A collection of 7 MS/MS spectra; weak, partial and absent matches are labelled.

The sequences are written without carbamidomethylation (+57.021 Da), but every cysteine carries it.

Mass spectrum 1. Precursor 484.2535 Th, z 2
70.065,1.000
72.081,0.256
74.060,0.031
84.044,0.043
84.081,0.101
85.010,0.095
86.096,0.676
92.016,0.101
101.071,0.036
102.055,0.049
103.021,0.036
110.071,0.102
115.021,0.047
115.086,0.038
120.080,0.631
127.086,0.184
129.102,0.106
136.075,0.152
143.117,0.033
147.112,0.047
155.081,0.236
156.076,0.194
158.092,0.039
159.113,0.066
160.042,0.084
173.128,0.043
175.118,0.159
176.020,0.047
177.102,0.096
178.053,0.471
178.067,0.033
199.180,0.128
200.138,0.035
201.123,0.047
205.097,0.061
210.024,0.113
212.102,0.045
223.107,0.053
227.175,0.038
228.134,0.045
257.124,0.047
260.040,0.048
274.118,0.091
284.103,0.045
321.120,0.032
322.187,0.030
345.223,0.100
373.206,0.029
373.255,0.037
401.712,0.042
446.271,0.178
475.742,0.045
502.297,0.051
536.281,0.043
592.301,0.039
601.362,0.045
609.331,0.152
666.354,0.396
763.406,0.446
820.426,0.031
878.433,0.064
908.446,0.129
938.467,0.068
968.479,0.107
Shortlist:
1. FGPGYTGIR (prob. 0.99)
Theoretical neutral mass: 966.4923 Da
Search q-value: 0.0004
Specificity: one end was not made by the enzyme
Residues the ladder does not order: G7-I8
Annotated peaks:
70.065,1.000 [imm P]
72.081,0.256 [n/a]
74.060,0.031 [imm T]
84.044,0.043 [n/a]
84.081,0.101 [n/a]
85.010,0.095 [n/a]
86.096,0.676 [imm L/I]
92.016,0.101 [n/a]
101.071,0.036 [n/a]
102.055,0.049 [n/a]
103.021,0.036 [n/a]
110.071,0.102 [n/a]
115.021,0.047 [n/a]
115.086,0.038 [n/a]
120.080,0.631 [imm F]
127.086,0.184 [int GP-CO]
129.102,0.106 [n/a]
136.075,0.152 [imm Y]
143.117,0.033 [n/a]
147.112,0.047 [n/a]
155.081,0.236 [int GP]
156.076,0.194 [n/a]
158.092,0.039 [y1-NH3]
159.113,0.066 [n/a]
160.042,0.084 [n/a]
173.128,0.043 [n/a]
175.118,0.159 [y1]
176.020,0.047 [n/a]
177.102,0.096 [a2]
178.053,0.471 [n/a]
178.067,0.033 [n/a]
199.180,0.128 [n/a]
200.138,0.035 [n/a]
201.123,0.047 [n/a]
205.097,0.061 [b2]
210.024,0.113 [n/a]
212.102,0.045 [int GPG]
223.107,0.053 [n/a]
227.175,0.038 [n/a]
228.134,0.045 [n/a]
257.124,0.047 [n/a]
260.040,0.048 [n/a]
274.118,0.091 [n/a]
284.103,0.045 [n/a]
321.120,0.032 [n/a]
322.187,0.030 [n/a]
345.223,0.100 [y3]
373.206,0.029 [y7-H2O²⁺]
373.255,0.037 [n/a]
401.712,0.042 [y8-H2O²⁺]
446.271,0.178 [y4]
475.742,0.045 [p-NH3²⁺]
502.297,0.051 [n/a]
536.281,0.043 [n/a]
592.301,0.039 [y5-NH3]
601.362,0.045 [n/a]
609.331,0.152 [y5]
666.354,0.396 [y6]
763.406,0.446 [y7]
820.426,0.031 [y8]
878.433,0.064 [n/a]
908.446,0.129 [n/a]
938.467,0.068 [n/a]
968.479,0.107 [n/a]

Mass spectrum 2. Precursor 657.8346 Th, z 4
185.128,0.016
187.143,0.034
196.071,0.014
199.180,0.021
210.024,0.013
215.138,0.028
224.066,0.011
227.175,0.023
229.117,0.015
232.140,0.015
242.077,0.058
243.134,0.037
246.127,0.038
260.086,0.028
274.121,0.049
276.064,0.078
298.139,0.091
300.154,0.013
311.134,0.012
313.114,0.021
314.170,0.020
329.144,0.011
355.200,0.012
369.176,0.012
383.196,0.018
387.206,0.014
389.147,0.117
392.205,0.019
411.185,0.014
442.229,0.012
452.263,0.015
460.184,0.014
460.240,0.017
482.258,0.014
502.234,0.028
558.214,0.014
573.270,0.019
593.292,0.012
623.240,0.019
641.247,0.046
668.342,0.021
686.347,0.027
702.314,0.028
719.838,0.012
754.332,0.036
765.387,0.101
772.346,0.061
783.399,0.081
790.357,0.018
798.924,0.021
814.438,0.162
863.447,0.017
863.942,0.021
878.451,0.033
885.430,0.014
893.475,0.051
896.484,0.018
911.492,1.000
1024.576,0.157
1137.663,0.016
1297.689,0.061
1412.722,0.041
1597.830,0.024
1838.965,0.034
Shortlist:
1. DGSASGTTLLEALDCILPPTRPTDK (prob. 0.90)
Theoretical neutral mass: 2627.3112 Da
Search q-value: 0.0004
Residues the ladder does not order: D1-S3, A4-L9, A12-L13, P19-R21, P22-K25
Annotated peaks:
185.128,0.016 [int AL]
187.143,0.034 [int TL-CO]
196.071,0.014 [n/a]
199.180,0.021 [int LL-CO]
210.024,0.013 [n/a]
215.138,0.028 [int TL]
224.066,0.011 [n/a]
227.175,0.023 [int LL]
229.117,0.015 [int LD]
232.140,0.015 [n/a]
242.077,0.058 [b3-H2O]
243.134,0.037 [int LE]
246.127,0.038 [int CI-CO]
260.086,0.028 [b3]
274.121,0.049 [int CI]
276.064,0.078 [int DC]
298.139,0.091 [n/a]
300.154,0.013 [int ALD]
311.134,0.012 [n/a]
313.114,0.021 [b4-H2O]
314.170,0.020 [int LEA]
329.144,0.011 [n/a]
355.200,0.012 [n/a]
369.176,0.012 [n/a]
383.196,0.018 [n/a]
387.206,0.014 [int CIL]
389.147,0.117 [int LDC]
392.205,0.019 [n/a]
411.185,0.014 [n/a]
442.229,0.012 [y4-H2O]
452.263,0.015 [int PPTR]
460.184,0.014 [int ALDC]
460.240,0.017 [y4]
482.258,0.014 [n/a]
502.234,0.028 [int LDCI]
558.214,0.014 [b7-H2O]
573.270,0.019 [n/a]
593.292,0.012 [n/a]
623.240,0.019 [n/a]
641.247,0.046 [n/a]
668.342,0.021 [n/a]
686.347,0.027 [n/a]
702.314,0.028 [n/a]
719.838,0.012 [n/a]
754.332,0.036 [n/a]
765.387,0.101 [n/a]
772.346,0.061 [b9-H2O]
783.399,0.081 [n/a]
790.357,0.018 [b9]
798.924,0.021 [y14²⁺]
814.438,0.162 [y7]
863.447,0.017 [y15²⁺]
863.942,0.021 [y15²⁺ 13C]
878.451,0.033 [n/a]
885.430,0.014 [b10-H2O]
893.475,0.051 [y8-H2O]
896.484,0.018 [n/a]
911.492,1.000 [y8]
1024.576,0.157 [y9]
1137.663,0.016 [y10]
1297.689,0.061 [y11]
1412.722,0.041 [y12]
1597.830,0.024 [n/a]
1838.965,0.034 [y16]

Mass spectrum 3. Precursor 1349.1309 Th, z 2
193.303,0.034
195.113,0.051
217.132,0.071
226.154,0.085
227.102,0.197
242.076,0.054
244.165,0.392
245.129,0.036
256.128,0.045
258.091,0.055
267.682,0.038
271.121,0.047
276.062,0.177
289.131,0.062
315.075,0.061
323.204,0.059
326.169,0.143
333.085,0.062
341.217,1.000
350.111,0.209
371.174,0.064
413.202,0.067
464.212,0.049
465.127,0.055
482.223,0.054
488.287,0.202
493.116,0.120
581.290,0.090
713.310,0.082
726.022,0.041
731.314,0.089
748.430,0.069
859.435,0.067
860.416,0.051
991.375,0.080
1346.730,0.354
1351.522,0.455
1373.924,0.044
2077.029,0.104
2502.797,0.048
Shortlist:
1. DCGCKPCICTVPEVSSVFIFPPK (prob. 0.90)
Theoretical neutral mass: 2696.2471 Da
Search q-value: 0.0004
Residues the ladder does not order: D1-C2, P6-I8, C9-V11, P12-V17, F18-I19, P22-K23
Annotated peaks:
193.303,0.034 [n/a]
195.113,0.051 [int PP]
217.132,0.071 [int FP-CO]
226.154,0.085 [y2-H2O]
227.102,0.197 [int PE]
242.076,0.054 [n/a]
244.165,0.392 [y2]
245.129,0.036 [int FP]
256.128,0.045 [n/a]
258.091,0.055 [int PC]
267.682,0.038 [n/a]
271.121,0.047 [n/a]
276.062,0.177 [b2]
289.131,0.062 [int CK]
315.075,0.061 [b3-H2O]
323.204,0.059 [y3-H2O]
326.169,0.143 [int VPE]
333.085,0.062 [b3]
341.217,1.000 [y3]
350.111,0.209 [n/a]
371.174,0.064 [int PCI]
413.202,0.067 [int PEVS]
464.212,0.049 [n/a]
465.127,0.055 [n/a]
482.223,0.054 [n/a]
488.287,0.202 [y4]
493.116,0.120 [b4]
581.290,0.090 [n/a]
713.310,0.082 [n/a]
726.022,0.041 [n/a]
731.314,0.089 [int PCICTV]
748.430,0.069 [y6]
859.435,0.067 [n/a]
860.416,0.051 [n/a]
991.375,0.080 [b8]
1346.730,0.354 [y12]
1351.522,0.455 [b11]
1373.924,0.044 [n/a]
2077.029,0.104 [y18]
2502.797,0.048 [n/a]

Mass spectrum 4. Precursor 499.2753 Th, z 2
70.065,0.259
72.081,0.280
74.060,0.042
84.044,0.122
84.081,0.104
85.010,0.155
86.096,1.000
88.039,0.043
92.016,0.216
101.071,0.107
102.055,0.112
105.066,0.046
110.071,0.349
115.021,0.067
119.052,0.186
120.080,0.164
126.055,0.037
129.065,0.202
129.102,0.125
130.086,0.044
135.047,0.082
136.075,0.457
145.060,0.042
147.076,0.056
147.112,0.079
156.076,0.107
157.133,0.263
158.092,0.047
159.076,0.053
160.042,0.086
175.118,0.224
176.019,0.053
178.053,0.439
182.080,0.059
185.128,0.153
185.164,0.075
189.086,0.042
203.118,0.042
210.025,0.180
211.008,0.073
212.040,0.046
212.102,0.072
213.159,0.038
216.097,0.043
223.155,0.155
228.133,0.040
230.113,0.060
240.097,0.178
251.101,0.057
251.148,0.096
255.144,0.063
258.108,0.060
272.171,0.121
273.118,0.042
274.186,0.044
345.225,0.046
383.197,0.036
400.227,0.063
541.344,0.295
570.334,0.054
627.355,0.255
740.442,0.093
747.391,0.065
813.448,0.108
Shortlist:
1. EQLGGLQPR (prob. 0.99)
Theoretical neutral mass: 996.5352 Da
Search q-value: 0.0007
Residues the ladder does not order: E1-Q2, G5-L6
Annotated peaks:
70.065,0.259 [imm P]
72.081,0.280 [n/a]
74.060,0.042 [n/a]
84.044,0.122 [imm E-H2O]
84.081,0.104 [n/a]
85.010,0.155 [n/a]
86.096,1.000 [imm L/I]
88.039,0.043 [n/a]
92.016,0.216 [n/a]
101.071,0.107 [imm Q]
102.055,0.112 [a1]
105.066,0.046 [n/a]
110.071,0.349 [n/a]
115.021,0.067 [n/a]
119.052,0.186 [n/a]
120.080,0.164 [n/a]
126.055,0.037 [n/a]
129.065,0.202 [n/a]
129.102,0.125 [n/a]
130.086,0.044 [n/a]
135.047,0.082 [n/a]
136.075,0.457 [n/a]
145.060,0.042 [n/a]
147.076,0.056 [n/a]
147.112,0.079 [n/a]
156.076,0.107 [n/a]
157.133,0.263 [n/a]
158.092,0.047 [y1-NH3]
159.076,0.053 [n/a]
160.042,0.086 [n/a]
175.118,0.224 [y1]
176.019,0.053 [n/a]
178.053,0.439 [n/a]
182.080,0.059 [n/a]
185.128,0.153 [n/a]
185.164,0.075 [n/a]
189.086,0.042 [n/a]
203.118,0.042 [n/a]
210.025,0.180 [n/a]
211.008,0.073 [n/a]
212.040,0.046 [n/a]
212.102,0.072 [n/a]
213.159,0.038 [n/a]
216.097,0.043 [n/a]
223.155,0.155 [n/a]
228.133,0.040 [int LGG]
230.113,0.060 [a2]
240.097,0.178 [b2-H2O]
251.101,0.057 [n/a]
251.148,0.096 [n/a]
255.144,0.063 [y2-NH3]
258.108,0.060 [b2]
272.171,0.121 [y2]
273.118,0.042 [n/a]
274.186,0.044 [n/a]
345.225,0.046 [n/a]
383.197,0.036 [n/a]
400.227,0.063 [y3]
541.344,0.295 [n/a]
570.334,0.054 [y5]
627.355,0.255 [y6]
740.442,0.093 [y7]
747.391,0.065 [n/a]
813.448,0.108 [n/a]

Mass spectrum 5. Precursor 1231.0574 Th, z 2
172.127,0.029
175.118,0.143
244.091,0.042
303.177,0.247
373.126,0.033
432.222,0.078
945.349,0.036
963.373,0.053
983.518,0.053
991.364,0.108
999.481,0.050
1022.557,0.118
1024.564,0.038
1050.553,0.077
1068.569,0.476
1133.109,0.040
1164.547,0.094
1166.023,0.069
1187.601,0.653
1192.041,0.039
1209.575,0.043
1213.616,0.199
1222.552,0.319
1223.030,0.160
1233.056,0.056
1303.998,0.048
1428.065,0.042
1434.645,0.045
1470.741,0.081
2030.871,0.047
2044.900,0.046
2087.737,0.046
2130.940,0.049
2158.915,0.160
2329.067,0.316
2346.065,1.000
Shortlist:
1. DQQSAFYEILNMPNLNEEQR plus a sodium ion in place of a proton (+21.982 Da), site not determined (prob. 0.40)
2. other (prob. 0.60)
Annotated peaks:
172.127,0.029 [n/a]
175.118,0.143 [y1]
244.091,0.042 [b2]
303.177,0.247 [y2]
373.126,0.033 [n/a]
432.222,0.078 [y3]
945.349,0.036 [n/a]
963.373,0.053 [a8]
983.518,0.053 [n/a]
991.364,0.108 [b8]
999.481,0.050 [y8]
1022.557,0.118 [n/a]
1024.564,0.038 [n/a]
1050.553,0.077 [n/a]
1068.569,0.476 [n/a]
1133.109,0.040 [n/a]
1164.547,0.094 [y19-H2O²⁺]
1166.023,0.069 [n/a]
1187.601,0.653 [n/a]
1192.041,0.039 [n/a]
1209.575,0.043 [n/a]
1213.616,0.199 [n/a]
1222.552,0.319 [p-NH3²⁺]
1223.030,0.160 [n/a]
1233.056,0.056 [n/a]
1303.998,0.048 [n/a]
1428.065,0.042 [n/a]
1434.645,0.045 [n/a]
1470.741,0.081 [y12]
2030.871,0.047 [n/a]
2044.900,0.046 [n/a]
2087.737,0.046 [n/a]
2130.940,0.049 [a18]
2158.915,0.160 [b18]
2329.067,0.316 [y19-NH3]
2346.065,1.000 [y19]

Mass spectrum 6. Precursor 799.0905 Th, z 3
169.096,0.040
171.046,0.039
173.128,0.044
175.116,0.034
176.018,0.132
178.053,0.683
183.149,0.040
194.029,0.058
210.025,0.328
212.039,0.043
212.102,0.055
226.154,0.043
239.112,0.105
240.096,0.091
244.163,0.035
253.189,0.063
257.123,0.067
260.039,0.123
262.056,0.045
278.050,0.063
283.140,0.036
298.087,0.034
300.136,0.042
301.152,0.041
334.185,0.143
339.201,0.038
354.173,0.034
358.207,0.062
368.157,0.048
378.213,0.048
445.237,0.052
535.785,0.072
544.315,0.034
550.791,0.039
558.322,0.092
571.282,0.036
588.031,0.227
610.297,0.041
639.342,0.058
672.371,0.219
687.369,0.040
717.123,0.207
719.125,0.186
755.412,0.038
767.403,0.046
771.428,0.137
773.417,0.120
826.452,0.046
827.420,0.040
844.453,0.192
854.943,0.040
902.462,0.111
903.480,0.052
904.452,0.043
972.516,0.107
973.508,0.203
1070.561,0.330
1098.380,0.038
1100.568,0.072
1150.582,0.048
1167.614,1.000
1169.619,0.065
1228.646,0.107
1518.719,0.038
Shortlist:
1. PVHPIQTAQQQPPAMVNISGGPK (prob. 0.99)
Theoretical neutral mass: 2394.2478 Da
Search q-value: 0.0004
Residues the ladder does not order: P1-H3, P4-I5, V16-N17, P22-K23
Annotated peaks:
169.096,0.040 [int PA]
171.046,0.039 [n/a]
173.128,0.044 [n/a]
175.116,0.034 [n/a]
176.018,0.132 [n/a]
178.053,0.683 [n/a]
183.149,0.040 [n/a]
194.029,0.058 [n/a]
210.025,0.328 [n/a]
212.039,0.043 [n/a]
212.102,0.055 [int GGP]
226.154,0.043 [y2-H2O]
239.112,0.105 [n/a]
240.096,0.091 [n/a]
244.163,0.035 [y2]
253.189,0.063 [n/a]
257.123,0.067 [int QQ]
260.039,0.123 [n/a]
262.056,0.045 [n/a]
278.050,0.063 [n/a]
283.140,0.036 [n/a]
298.087,0.034 [n/a]
300.136,0.042 [int PAM]
301.152,0.041 [n/a]
334.185,0.143 [b3]
339.201,0.038 [int PIQ]
354.173,0.034 [int QQP]
358.207,0.062 [y4]
368.157,0.048 [n/a]
378.213,0.048 [b7-H2O²⁺]
445.237,0.052 [y5]
535.785,0.072 [y11²⁺]
544.315,0.034 [b5]
550.791,0.039 [b10²⁺]
558.322,0.092 [y6]
571.282,0.036 [n/a]
588.031,0.227 [n/a]
610.297,0.041 [int PPAMVN]
639.342,0.058 [y13-H2O²⁺]
672.371,0.219 [b6]
687.369,0.040 [n/a]
717.123,0.207 [n/a]
719.125,0.186 [n/a]
755.412,0.038 [b7-H2O]
767.403,0.046 [y15-H2O²⁺]
771.428,0.137 [y8]
773.417,0.120 [b7]
826.452,0.046 [b8-H2O]
827.420,0.040 [b8-NH3]
844.453,0.192 [b8]
854.943,0.040 [n/a]
902.462,0.111 [y9]
903.480,0.052 [n/a]
904.452,0.043 [n/a]
972.516,0.107 [b9]
973.508,0.203 [y10]
1070.561,0.330 [y11]
1098.380,0.038 [n/a]
1100.568,0.072 [b10]
1150.582,0.048 [y12-NH3]
1167.614,1.000 [y12]
1169.619,0.065 [n/a]
1228.646,0.107 [b11]
1518.719,0.038 [n/a]

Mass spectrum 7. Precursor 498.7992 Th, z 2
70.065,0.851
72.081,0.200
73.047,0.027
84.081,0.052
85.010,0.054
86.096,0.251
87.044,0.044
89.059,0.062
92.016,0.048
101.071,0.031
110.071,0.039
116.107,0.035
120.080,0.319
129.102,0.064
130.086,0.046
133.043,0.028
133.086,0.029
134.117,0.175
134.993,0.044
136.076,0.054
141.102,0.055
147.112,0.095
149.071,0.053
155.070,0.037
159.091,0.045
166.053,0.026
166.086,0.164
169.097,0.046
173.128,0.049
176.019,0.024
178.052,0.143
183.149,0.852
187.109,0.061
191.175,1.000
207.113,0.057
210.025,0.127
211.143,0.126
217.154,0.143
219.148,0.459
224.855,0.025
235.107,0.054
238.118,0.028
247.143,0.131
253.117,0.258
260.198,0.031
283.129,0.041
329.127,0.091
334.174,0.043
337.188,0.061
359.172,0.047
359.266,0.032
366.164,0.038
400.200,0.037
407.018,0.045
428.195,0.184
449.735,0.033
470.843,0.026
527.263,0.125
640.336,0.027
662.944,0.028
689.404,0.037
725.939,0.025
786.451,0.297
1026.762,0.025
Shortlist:
1. PIPACVVLK (prob. 0.60)
2. other (prob. 0.40)
Annotated peaks:
70.065,0.851 [imm P]
72.081,0.200 [imm V]
73.047,0.027 [n/a]
84.081,0.052 [imm K-NH3]
85.010,0.054 [n/a]
86.096,0.251 [imm L/I]
87.044,0.044 [n/a]
89.059,0.062 [n/a]
92.016,0.048 [n/a]
101.071,0.031 [n/a]
110.071,0.039 [n/a]
116.107,0.035 [n/a]
120.080,0.319 [n/a]
129.102,0.064 [y1-H2O]
130.086,0.046 [y1-NH3]
133.043,0.028 [imm C(cam)]
133.086,0.029 [n/a]
134.117,0.175 [n/a]
134.993,0.044 [n/a]
136.076,0.054 [n/a]
141.102,0.055 [n/a]
147.112,0.095 [y1]
149.071,0.053 [n/a]
155.070,0.037 [n/a]
159.091,0.045 [n/a]
166.053,0.026 [n/a]
166.086,0.164 [n/a]
169.097,0.046 [n/a]
173.128,0.049 [n/a]
176.019,0.024 [n/a]
178.052,0.143 [n/a]
183.149,0.852 [a2]
187.109,0.061 [n/a]
191.175,1.000 [n/a]
207.113,0.057 [n/a]
210.025,0.127 [n/a]
211.143,0.126 [b2]
217.154,0.143 [n/a]
219.148,0.459 [n/a]
224.855,0.025 [n/a]
235.107,0.054 [n/a]
238.118,0.028 [n/a]
247.143,0.131 [n/a]
253.117,0.258 [n/a]
260.198,0.031 [y2]
283.129,0.041 [n/a]
329.127,0.091 [int PAC]
334.174,0.043 [n/a]
337.188,0.061 [n/a]
359.172,0.047 [int CVV]
359.266,0.032 [y3]
366.164,0.038 [n/a]
400.200,0.037 [n/a]
407.018,0.045 [n/a]
428.195,0.184 [int PACV]
449.735,0.033 [n/a]
470.843,0.026 [n/a]
527.263,0.125 [int PACVV]
640.336,0.027 [n/a]
662.944,0.028 [n/a]
689.404,0.037 [y6]
725.939,0.025 [n/a]
786.451,0.297 [y7]
1026.762,0.025 [n/a]

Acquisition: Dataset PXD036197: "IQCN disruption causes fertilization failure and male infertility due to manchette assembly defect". In terms of species, the sample is from Mus musculus. The study examines how loss of the IQ-motif protein IQCN causes sperm head defects and fertilization failure. Calmodulin was immunoprecipitated from testes of wild-type and Iqcn knockout mice (two per group) and co-precipitated proteins were quantified label-free by LC-MS to find calmodulin-binding proteins altered by IQCN loss. For digestion, trypsin was used. Acquisition was done on Q Exactive HF. Note that fragments of known charge are reported as if singly charged.